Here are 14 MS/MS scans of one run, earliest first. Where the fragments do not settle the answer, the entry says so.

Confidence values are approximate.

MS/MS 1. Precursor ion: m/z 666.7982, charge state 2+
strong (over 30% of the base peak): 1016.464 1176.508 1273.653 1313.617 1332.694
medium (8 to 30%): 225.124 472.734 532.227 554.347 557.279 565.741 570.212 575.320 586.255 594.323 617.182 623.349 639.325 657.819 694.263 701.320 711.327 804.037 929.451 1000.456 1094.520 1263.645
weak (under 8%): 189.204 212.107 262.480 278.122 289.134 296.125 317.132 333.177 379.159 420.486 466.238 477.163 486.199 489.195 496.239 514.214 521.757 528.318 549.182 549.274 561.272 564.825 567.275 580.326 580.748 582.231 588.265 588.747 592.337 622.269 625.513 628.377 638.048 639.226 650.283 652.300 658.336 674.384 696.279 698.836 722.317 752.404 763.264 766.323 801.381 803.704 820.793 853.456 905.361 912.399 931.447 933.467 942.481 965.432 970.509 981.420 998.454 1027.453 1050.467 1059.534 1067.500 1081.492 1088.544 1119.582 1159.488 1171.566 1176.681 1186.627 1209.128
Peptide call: (cam)-VC(cam)SQYAAYGEK, probability 0.85
Monoisotopic mass: 1331.5816 Da
Precursor mass error: +0.2 ppm
Share of listed intensity explained: 31%
From protein: Vitamin D-binding protein (GC, P02774)
Matched peaks: {"1016.46": "y9+", "1176.51": "y10+", "929.45": "y8+", "532.23": "b4+", "289.13": "a2+", "317.13": "b2+", "766.32": "b6+", "912.40": "y8-NH3+", "588.75": "y10++", "567.28": "y5+", "801.38": "y7+", "998.45": "y9-H2O+", "1159.49": "y10-NH3+", "333.18": "y3+", "496.24": "y4+", "514.21": "b4-H2O+", "549.27": "y5-H2O+"}

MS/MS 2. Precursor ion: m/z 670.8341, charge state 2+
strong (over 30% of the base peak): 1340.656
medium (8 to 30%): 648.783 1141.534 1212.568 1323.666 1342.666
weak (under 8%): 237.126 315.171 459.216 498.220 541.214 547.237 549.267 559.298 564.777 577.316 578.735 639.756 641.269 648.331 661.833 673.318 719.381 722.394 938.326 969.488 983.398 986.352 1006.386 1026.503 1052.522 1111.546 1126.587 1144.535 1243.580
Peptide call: KADGSYAAW(ox)LSR, probability 0.70
Matched peaks: {"1141.53": "y10+", "1212.57": "y11+", "1026.50": "y9+", "719.38": "y6+", "661.83": "parent-H2O++", "559.30": "y4-H2O+", "969.49": "y8+", "459.22": "b5+", "577.32": "y4+", "315.17": "b3+"}

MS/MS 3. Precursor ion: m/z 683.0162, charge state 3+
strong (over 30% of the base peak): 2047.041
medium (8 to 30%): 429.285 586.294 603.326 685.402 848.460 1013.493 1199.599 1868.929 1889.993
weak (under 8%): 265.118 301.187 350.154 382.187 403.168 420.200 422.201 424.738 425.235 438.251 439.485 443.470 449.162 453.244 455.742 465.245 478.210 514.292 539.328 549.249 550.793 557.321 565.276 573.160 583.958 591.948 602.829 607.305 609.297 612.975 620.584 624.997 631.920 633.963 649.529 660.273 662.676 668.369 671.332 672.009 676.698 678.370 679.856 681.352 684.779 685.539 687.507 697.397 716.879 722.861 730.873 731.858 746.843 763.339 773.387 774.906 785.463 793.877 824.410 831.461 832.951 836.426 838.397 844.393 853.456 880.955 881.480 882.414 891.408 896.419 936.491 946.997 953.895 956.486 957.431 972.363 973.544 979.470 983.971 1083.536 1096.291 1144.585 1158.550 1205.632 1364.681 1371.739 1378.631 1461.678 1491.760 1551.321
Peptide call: ASQGIRN(deam)DLGWYQQKPGK, probability 0.80
Matched peaks: {"2047.04": "parent+", "848.46": "y7+", "685.40": "y6+", "429.29": "y4+", "1013.49": "b10+", "1199.60": "b11+", "301.19": "y3+", "668.37": "y6-NH3+", "936.49": "y16-NH3++", "422.20": "b8++", "424.74": "y7++", "880.96": "y15++", "956.49": "b9+", "602.83": "y10++"}

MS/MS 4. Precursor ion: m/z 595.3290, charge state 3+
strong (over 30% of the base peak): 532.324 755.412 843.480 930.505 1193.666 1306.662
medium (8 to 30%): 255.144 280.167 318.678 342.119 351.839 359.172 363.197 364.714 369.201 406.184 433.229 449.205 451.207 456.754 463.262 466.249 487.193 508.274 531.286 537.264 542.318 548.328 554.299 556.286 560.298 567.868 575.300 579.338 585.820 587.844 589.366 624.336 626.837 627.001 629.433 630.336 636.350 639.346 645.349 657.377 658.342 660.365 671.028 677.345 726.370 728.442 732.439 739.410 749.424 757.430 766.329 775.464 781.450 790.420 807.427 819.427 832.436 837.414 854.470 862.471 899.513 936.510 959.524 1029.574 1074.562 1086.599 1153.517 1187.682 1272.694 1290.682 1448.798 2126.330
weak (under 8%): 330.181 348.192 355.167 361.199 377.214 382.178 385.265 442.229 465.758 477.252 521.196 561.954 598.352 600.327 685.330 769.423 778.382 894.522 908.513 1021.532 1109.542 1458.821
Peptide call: NGKPVTTGVSE(-h2o)TVFLPR, probability 0.30; alternatively NGKPVTTGVS(-h2o)ETVFLPR, probability 0.10
Matched peaks (best match): {"930.51": "y8+", "755.41": "b8+", "843.48": "y7+", "532.32": "y4+", "1029.57": "y9+", "456.75": "y8-H2O++", "585.82": "y11-NH3++", "854.47": "b9+", "369.20": "b8-H2O++", "626.84": "b13++", "1086.60": "y10+", "255.14": "y2-NH3+", "732.44": "y6+", "330.18": "internal TVF-H2O", "348.19": "internal TVF", "465.76": "y8++"}

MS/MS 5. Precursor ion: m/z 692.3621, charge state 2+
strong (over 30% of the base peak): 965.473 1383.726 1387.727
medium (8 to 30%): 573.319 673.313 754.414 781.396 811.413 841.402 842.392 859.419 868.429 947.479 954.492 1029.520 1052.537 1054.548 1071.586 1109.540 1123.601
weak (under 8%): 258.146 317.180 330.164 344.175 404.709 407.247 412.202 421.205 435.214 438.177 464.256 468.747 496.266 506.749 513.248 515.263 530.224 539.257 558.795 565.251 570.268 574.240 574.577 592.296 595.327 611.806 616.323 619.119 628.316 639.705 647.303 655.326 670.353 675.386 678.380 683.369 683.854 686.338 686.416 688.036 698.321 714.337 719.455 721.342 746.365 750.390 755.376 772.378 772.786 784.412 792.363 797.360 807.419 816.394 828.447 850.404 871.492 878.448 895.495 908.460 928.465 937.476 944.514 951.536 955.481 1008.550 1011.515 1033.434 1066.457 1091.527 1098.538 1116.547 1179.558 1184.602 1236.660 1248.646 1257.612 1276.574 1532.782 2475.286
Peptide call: FLDHNALPDTLK, probability 0.50
Matched peaks: {"1383.73": "parent+", "573.32": "y5+", "811.41": "b7+", "1236.66": "y11+", "683.85": "parent-NH3++", "496.27": "y9-NH3++", "871.49": "y8+", "1008.55": "y9+", "698.32": "b6+", "686.42": "y6+", "908.46": "b8+", "683.37": "parent-H2O++", "513.25": "b4+"}

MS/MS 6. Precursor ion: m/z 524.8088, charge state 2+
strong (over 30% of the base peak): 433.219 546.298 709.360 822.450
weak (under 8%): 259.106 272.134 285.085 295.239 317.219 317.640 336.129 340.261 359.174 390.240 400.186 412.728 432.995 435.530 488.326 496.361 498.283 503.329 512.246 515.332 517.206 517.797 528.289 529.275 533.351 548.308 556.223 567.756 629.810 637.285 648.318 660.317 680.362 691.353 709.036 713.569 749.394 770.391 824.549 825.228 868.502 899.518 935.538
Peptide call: LLIYLGSNR, probability 0.99
Monoisotopic mass: 1047.6077 Da
Precursor mass error: -4.4 ppm
Share of listed intensity explained: 80%
From protein: Immunoglobulin kappa variable 2D-28 (IGKV2D-28, P01615)
Peptide ends: one end was not made by the enzyme
Matched peaks: {"709.36": "y6+", "546.30": "y5+", "822.45": "y7+", "433.22": "y4+", "935.54": "y8+", "528.29": "y5-H2O+", "272.13": "y2-NH3+", "691.35": "y6-H2O+", "390.24": "internal LIY", "259.11": "internal GSN", "503.33": "b4+", "359.17": "y3-NH3+", "529.28": "y5-NH3+", "340.26": "b3+"}

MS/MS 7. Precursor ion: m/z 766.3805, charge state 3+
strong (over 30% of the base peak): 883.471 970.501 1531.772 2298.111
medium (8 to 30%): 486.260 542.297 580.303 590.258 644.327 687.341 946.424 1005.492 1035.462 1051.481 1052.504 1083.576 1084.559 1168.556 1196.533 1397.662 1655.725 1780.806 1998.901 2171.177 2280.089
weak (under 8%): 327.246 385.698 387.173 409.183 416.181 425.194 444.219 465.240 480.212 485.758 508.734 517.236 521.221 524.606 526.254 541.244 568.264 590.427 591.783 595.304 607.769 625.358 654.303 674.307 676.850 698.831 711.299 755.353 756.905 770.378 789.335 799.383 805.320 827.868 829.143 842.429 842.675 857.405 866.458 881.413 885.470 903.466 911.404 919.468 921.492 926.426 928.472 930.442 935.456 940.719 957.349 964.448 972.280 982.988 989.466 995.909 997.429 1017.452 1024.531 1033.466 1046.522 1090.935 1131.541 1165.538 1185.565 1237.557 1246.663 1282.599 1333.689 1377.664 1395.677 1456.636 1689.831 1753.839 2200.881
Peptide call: QSNNKYAASSYLSLT(-h2o)PEQWK, probability 0.40
Matched peaks: {"970.50": "y8+", "883.47": "y7+", "1083.58": "y9+", "1196.53": "b11-H2O+", "1051.48": "b10+", "542.30": "y9++", "946.42": "b9-H2O+", "687.34": "y5+", "1033.47": "b10-H2O+", "526.25": "b10++", "770.38": "y6+", "1333.69": "y11+", "517.24": "b10-H2O++", "982.99": "b18++", "866.46": "y7-NH3+", "1246.66": "y10+", "541.24": "internal PEQW", "385.70": "y6++", "485.76": "y8++", "964.45": "b9+", "444.22": "y3-NH3+", "698.83": "b13-H2O++", "1689.83": "b16-H2O+", "607.77": "b11++"}

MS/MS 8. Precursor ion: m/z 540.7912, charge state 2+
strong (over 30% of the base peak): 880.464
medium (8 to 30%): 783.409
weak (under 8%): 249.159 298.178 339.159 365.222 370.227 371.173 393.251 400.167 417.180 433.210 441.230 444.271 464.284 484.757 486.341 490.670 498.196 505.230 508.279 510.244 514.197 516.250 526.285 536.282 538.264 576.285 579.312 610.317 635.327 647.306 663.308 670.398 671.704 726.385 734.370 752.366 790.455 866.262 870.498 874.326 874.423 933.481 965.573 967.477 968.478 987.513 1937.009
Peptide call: ISPGFDVFAK, probability 0.99
Monoisotopic mass: 1079.5651 Da
Precursor mass error: +2.5 ppm
Share of listed intensity explained: 64%
From protein: Complement C2 (C2, P06681)
Peptide ends: one end was not made by the enzyme
Matched peaks: {"880.46": "y8+", "783.41": "y7+", "417.18": "internal PGFD", "726.39": "y6+", "579.31": "y5+", "516.25": "internal PGFDV", "967.48": "y9+", "365.22": "y3+", "433.21": "internal DVFA", "464.28": "y4+", "298.18": "b3+"}

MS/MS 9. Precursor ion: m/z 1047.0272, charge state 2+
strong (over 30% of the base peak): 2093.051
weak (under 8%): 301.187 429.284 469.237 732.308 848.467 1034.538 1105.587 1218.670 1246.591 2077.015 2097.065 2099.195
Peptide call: ASQSIS(fo)SWLAWYQQKPGK, probability 0.15; alternatively ASQSISS(fo)WLAWYQQKPGK, probability 0.15; alternatively AS(fo)QSISSWLAWYQQKPGK, probability 0.05; alternatively ASQS(fo)ISSWLAWYQQKPGK, probability 0.05
Matched peaks (best match): {"2093.05": "parent+", "1218.67": "y10+", "1105.59": "y9+", "429.28": "y4+", "848.47": "y7+", "1034.54": "y8+", "469.24": "b5-H2O+", "301.19": "y3+"}

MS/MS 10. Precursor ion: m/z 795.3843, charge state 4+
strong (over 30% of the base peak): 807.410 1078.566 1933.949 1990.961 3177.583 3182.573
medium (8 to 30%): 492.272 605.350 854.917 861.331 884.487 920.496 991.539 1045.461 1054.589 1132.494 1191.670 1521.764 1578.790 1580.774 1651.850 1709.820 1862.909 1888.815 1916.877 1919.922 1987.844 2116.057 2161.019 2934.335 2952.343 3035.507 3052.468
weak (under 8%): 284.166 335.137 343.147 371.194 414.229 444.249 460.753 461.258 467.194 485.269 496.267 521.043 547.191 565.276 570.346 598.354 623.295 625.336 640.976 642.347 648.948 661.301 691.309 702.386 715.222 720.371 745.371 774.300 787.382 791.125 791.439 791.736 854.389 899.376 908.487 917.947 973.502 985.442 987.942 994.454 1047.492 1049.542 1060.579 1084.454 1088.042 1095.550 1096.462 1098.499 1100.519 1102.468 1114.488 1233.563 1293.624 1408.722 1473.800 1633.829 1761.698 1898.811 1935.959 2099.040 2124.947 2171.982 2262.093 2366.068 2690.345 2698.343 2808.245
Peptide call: KVADALTNAVAHVDDM(ox)PNALSALSDLHAHK with a calcium ion in place of two protons (+37.947 Da) (unlocalised), probability 0.80; alternatively KVADALTNAVAHVDDMP(ox)NALSALSDLHAHK and a calcium ion in place of two protons (+37.947 Da), position not fixed by the fragments, probability 0.05
From protein: Hemoglobin subunit alpha (HBA1, P69905)
Matched peaks (best match): {"1078.57": "y10+", "807.41": "y7+", "1916.88": "b18+", "1191.67": "b12+", "605.35": "y5+", "920.50": "y8+", "991.54": "y9+", "1888.82": "y17+", "492.27": "y4+", "2934.34": "y28-NH3+", "1054.59": "b11+", "884.49": "b9+", "1898.81": "b18-H2O+", "414.23": "b4+", "720.37": "y6+", "791.13": "parent-NH3++++", "994.45": "b19++", "973.50": "y9-H2O+", "598.35": "b6+", "985.44": "b19-H2O++", "2124.95": "y19+", "1098.50": "y20++", "371.19": "internal ADAL", "496.27": "y9++", "460.75": "y8++", "2366.07": "y22+", "1473.80": "y14+", "485.27": "b5+"}

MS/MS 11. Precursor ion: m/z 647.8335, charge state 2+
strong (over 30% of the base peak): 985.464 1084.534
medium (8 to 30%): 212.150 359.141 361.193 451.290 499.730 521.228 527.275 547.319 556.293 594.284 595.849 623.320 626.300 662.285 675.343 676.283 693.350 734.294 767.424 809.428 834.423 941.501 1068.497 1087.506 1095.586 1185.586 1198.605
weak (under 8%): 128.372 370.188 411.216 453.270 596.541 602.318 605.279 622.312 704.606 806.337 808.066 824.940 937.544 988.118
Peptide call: PLVYEAFNWR, probability 0.98
Monoisotopic mass: 1293.6506 Da
Precursor mass error: +1.4 ppm
Share of listed intensity explained: 31%
From protein: Phosphoenolpyruvate carboxykinase [GTP], mitochondrial (PCK2, Q16822)
Peptide ends: one end was not made by the enzyme
Matched peaks: {"1084.53": "y8+", "985.46": "y7+", "693.35": "y5+", "361.19": "y2+", "622.31": "y4+", "605.28": "y4-NH3+", "602.32": "b5+"}

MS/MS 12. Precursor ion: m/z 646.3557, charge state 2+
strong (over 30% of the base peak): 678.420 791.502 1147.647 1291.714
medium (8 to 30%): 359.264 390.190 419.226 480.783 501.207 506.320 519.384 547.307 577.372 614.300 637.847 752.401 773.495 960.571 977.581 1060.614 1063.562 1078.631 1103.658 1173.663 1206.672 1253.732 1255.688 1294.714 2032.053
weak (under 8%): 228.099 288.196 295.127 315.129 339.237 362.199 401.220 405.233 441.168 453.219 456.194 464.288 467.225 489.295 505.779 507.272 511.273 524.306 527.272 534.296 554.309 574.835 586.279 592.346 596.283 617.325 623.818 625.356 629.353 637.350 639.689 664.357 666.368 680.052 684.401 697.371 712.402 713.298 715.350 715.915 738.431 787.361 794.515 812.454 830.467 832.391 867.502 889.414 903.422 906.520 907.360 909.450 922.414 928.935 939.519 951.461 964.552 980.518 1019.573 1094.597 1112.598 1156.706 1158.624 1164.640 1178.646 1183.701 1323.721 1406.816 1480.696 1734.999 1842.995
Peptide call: GSS(-h2o)TWLTAFVLK, probability 0.55; alternatively GSST(-h2o)WLTAFVLK, probability 0.25; alternatively GS(-h2o)STWLTAFVLK, probability 0.10
From protein: Complement C4-B (C4B, P0C0L5)
Matched peaks (best match): {"678.42": "y6+", "791.50": "y7+", "1147.65": "y10+", "637.85": "parent-NH3++", "577.37": "y5+", "773.50": "y7-H2O+", "977.58": "y8+", "614.30": "b6+", "480.78": "y8-NH3++", "501.21": "b5+", "1060.61": "y9-H2O+", "1078.63": "y9+", "359.26": "y3+", "960.57": "y8-NH3+", "419.23": "internal TAFV", "715.35": "b7+", "637.35": "parent-H2O++", "596.28": "b6-H2O+", "489.30": "y8++", "315.13": "b4+", "401.22": "internal TWL"}

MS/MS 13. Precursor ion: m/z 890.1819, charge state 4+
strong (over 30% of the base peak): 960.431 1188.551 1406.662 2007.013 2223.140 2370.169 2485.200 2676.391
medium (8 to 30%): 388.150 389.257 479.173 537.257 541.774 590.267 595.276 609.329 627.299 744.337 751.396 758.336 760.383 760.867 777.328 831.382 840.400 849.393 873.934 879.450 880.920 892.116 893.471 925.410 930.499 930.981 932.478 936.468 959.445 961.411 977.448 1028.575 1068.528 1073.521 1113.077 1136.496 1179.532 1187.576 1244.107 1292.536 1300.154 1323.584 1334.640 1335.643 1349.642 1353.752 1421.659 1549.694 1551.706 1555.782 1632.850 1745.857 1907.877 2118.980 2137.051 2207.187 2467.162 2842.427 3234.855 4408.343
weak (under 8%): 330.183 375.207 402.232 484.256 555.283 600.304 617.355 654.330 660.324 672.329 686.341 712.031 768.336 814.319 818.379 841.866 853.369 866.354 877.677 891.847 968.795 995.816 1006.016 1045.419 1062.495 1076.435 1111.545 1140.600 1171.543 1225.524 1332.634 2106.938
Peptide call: KLDTN(deam)SDGQLDFSEFLNLIGGLAMAC(cam)HDSFLK, probability 0.70; alternatively KLDTNSDGQ(deam)LDFSEFLNLIGGLAMAC(cam)HDSFLK, probability 0.10; alternatively KLDTNSDGQLDFSEFLNLIGGLAMAC(cam)HDSFLK as its M+1 isotope, probability 0.05
From protein: Protein S100-A11 (S100A11, P31949)
Matched peaks (best match): {"1406.66": "y13+", "960.43": "b9+", "2007.01": "y18+", "2370.17": "y21+", "2485.20": "y22+", "1188.55": "b11+", "760.38": "y14++", "1179.53": "y10+", "873.93": "y16++", "1073.52": "b10+", "1632.85": "y15+", "1349.64": "y12+", "959.45": "y8-H2O+", "977.45": "y8+", "1551.71": "b14+", "1068.53": "y19++", "2467.16": "y22-H2O+", "388.15": "internal SDGQ", "590.27": "y10++", "609.33": "y5+", "1907.88": "b17-H2O+", "537.26": "b10++", "389.26": "y3-H2O+", "555.28": "b5-H2O+", "375.21": "internal FLN", "660.32": "b6+", "995.82": "y27+++", "1332.63": "y12-NH3+"}

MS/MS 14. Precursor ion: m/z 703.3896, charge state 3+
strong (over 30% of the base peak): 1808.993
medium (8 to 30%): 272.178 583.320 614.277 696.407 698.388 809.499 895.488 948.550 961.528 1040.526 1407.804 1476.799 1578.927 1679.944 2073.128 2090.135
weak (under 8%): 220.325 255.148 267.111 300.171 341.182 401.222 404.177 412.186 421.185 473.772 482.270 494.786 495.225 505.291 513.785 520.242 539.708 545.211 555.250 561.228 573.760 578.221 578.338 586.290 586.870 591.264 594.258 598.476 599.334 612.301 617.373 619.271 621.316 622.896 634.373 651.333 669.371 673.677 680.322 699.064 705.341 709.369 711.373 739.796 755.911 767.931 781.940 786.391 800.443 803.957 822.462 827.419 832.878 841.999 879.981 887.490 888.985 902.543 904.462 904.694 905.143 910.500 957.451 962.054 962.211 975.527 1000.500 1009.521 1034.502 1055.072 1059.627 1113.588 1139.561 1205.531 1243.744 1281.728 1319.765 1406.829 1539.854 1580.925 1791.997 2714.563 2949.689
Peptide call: WIETTAYALLHLLLHEGK, probability 0.99
Monoisotopic mass: 2107.1466 Da
Precursor mass error: +0.2 ppm
Share of listed intensity explained: 34%
Peptide ends: one end was not made by the enzyme
Matched peaks: {"1808.99": "y16+", "272.18": "a2+", "1679.94": "y15+", "1578.93": "y14+", "809.50": "y7+", "961.53": "y17++", "583.32": "y5+", "696.41": "y6+", "300.17": "b2+", "1059.63": "y9+", "586.87": "y10++", "1243.74": "y11+", "1406.83": "y12+", "1792.00": "y16-NH3+", "578.34": "y10-NH3++", "401.22": "a3+", "473.77": "y8++"}

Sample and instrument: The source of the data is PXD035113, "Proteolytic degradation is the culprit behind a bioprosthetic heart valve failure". The material is from Homo sapiens. The digest was prepared with trypsin. The instrument used was maXis.